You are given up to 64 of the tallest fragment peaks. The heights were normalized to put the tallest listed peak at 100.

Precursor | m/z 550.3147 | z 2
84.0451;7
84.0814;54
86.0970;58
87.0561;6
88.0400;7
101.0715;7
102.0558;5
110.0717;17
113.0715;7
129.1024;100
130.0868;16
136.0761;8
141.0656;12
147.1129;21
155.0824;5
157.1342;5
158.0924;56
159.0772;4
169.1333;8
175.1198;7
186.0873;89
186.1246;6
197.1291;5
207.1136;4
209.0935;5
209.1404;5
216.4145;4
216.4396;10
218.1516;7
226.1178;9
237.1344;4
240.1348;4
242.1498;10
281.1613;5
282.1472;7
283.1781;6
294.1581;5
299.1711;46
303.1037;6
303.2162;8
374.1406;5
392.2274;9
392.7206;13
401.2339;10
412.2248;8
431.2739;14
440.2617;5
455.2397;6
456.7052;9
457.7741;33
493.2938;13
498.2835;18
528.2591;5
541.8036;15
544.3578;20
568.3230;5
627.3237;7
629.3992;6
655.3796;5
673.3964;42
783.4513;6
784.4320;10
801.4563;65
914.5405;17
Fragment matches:
- y1, 147.1129
- y2, 303.2162
- y3, 431.2739
- y4, 544.3578
- y5, 673.3964
- y6, 801.4563
- y6++, 401.2339
- y7, 914.5405
- y7++, 457.7741
- y8++, 493.2938
- b2, 186.0873
- b3, 299.1711
- y1-H2O, 129.1024
- y1-NH3, 130.0868
- y6-H2O, 783.4513
- y6-NH3, 784.4320
- y6-H2O++, 392.2274
- y6-NH3++, 392.7206
- b3-H2O, 281.1613
- b3-NH3, 282.1472
- a1, 87.0561
- a2, 158.0924
- parent-NH3++, 541.8036
- internal IQ, 242.1498
- imm(E-H2O), 84.0451
- imm(K-NH3), 84.0814
- imm(L/I), 86.0970
- imm(Q), 101.0715
- imm(E), 102.0558
Sequence: NAIQEIQRK
Estimated probability: 99%
Formula: C46H82N16O15 | Theoretical neutral mass: 1098.6146 Da | Precursor mass error: +0.3 ppm | Bonds covered: 8 of 8 | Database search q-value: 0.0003 | Neutral mass: 1098.615 Da | Residues the ladder does not order: none

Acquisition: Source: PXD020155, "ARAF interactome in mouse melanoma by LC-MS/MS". The sample originates from Mus musculus. Experimental condition: strain: NRAS-mutated mouse melanoma cells; material: cultured melanoma cells; medium: HAM F-12 with 10% fetal bovine serum; extract: anti-ARAF immunoprecipitation, on-bead tryptic digest. Protease: trypsin. Spectra from Q Exactive HF-X, fragmentation method HCD.